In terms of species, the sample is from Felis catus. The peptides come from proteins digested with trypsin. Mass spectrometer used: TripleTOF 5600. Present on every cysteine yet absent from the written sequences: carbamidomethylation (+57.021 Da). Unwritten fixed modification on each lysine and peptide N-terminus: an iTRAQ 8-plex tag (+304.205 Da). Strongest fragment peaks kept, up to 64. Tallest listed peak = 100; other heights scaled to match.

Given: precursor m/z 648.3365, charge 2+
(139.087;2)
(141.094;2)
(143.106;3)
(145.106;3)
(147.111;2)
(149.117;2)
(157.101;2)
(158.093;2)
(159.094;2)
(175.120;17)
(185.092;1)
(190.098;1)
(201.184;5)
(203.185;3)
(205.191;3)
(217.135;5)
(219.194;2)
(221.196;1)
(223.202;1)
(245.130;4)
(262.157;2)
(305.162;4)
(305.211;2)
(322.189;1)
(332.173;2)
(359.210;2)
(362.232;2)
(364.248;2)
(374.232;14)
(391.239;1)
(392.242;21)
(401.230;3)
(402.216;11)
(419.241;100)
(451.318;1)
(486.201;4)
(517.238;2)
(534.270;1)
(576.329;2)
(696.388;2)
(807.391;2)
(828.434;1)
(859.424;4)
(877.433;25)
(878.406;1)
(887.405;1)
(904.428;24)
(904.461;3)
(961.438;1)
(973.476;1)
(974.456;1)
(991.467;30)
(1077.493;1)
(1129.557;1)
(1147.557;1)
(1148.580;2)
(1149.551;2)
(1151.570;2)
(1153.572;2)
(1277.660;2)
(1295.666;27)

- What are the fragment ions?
  158.093: y_1-NH3
159.094: immonium W
175.120: y_1
185.092: int PS
217.135: int PF-CO
245.130: int PF
305.162: y_2-NH3
305.211: whole tag
322.189: y_2
364.248: a_1
392.242: b_1
401.230: y_3-H2O
402.216: y_3-NH3
419.241: y_3
486.201: int PSWD
517.238: y_4-NH3
534.270: y_4
576.329: b_3
807.391: y_6
859.424: b_5-H2O
877.433: b_5
887.405: y_7-NH3
904.428: y_7
1295.666: parent

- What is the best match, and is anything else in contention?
  SPSWDPFR - almost certain, 99%

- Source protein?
  Heat shock protein beta-1 (HSPB1, M3WWP2), residues 13 to 20 (other genes whose proteins hold it: 1).

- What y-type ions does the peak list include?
  y1, y2, y3, y4, y6 and y7.

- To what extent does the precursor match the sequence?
  Since the calculated m/z is 648.3379, the error works out to -2.2 ppm.